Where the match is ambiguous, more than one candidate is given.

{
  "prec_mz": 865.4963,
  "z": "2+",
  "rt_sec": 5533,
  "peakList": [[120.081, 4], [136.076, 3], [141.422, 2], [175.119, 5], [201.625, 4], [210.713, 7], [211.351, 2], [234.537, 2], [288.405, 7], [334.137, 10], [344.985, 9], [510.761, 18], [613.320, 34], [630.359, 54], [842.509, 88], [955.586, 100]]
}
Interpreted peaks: y1 (175.119); y6 (630.359); y8 (842.509); y9 (955.586); b3 (334.137); y6-NH3 (613.320); imm F (120.081)
Best hit: FGELQSLLLVPVSTAR
Confidence in the match: 90%
Mods: none
Chemical formula: C79H132N20O23
Explained intensity: 85%
Bonds covered: 5 of 15
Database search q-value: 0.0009
Protein: Uncharacterized protein (CHLRE_17g744897v5, A0A2K3CS08)
Location: 213-228
Organism: Chlamydomonas reinhardtii
Precursor neutral mass: 1728.978 Da

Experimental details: The sample material stems from Chlamydomonas reinhardtii. Sample conditions: material: cells, membrane-enriched pellet; treatment: UV-B; time: 16 h; medium: High Salt Medium. Proteins were proteolysed with trypsin. For these measurements the instrument was Q Exactive HF.